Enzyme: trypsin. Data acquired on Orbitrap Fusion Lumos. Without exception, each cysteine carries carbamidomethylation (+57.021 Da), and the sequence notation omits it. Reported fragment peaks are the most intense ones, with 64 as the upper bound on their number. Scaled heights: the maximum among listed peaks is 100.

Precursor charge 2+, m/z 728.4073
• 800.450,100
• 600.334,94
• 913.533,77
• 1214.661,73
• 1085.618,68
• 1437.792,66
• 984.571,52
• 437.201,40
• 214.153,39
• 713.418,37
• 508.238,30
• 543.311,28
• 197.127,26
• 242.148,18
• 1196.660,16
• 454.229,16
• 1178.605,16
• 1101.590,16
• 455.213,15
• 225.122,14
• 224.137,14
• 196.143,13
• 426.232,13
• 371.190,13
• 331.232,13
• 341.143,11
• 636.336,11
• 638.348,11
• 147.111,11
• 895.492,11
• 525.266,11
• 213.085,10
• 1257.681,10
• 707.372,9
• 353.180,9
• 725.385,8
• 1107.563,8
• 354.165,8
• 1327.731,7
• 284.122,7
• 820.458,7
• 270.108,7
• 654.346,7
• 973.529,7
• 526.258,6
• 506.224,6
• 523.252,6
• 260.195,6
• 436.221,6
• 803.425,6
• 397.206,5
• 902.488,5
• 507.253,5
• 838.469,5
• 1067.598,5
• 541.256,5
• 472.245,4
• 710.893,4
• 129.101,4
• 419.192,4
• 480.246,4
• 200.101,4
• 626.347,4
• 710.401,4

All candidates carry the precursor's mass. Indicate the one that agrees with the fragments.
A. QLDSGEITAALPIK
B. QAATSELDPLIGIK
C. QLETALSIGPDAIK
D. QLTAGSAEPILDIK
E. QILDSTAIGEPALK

QLETALSIGPDAIK (C). In terms of matched b and y ions, the counts are 5 for A, 4 for B, 15 for C, 5 for D and 7 for E.

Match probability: 99%
Assignments:
  800.450 y8
  600.334 y6
  913.533 y9
  1214.661 y12
  1085.618 y11
  984.571 y10
  214.153 a2
  713.418 y7
  543.311 y5
  242.148 b2
  1196.660 y12-H2O
  454.229 b4-H2O
  1178.605 b12-H2O
  455.213 b4-NH3
  225.122 b2-NH3
  224.137 b2-H2O
  371.190 b3
  331.232 y3
  341.143 GPDA internal
  638.348 b6-H2O
  147.111 y1
  895.492 b9-H2O
  525.266 b5-H2O
  213.085 PD internal
  353.180 b3-H2O
  725.385 b7-H2O
  1107.563 b11-H2O
  354.165 b3-NH3
  1327.731 y13
  284.122 PDA internal
  270.108 GPD internal
  526.258 b5-NH3
  260.195 y2
  397.206 PDAI internal
  838.469 b8-H2O
  1067.598 y11-H2O
  472.245 b4
  129.101 y1-H2O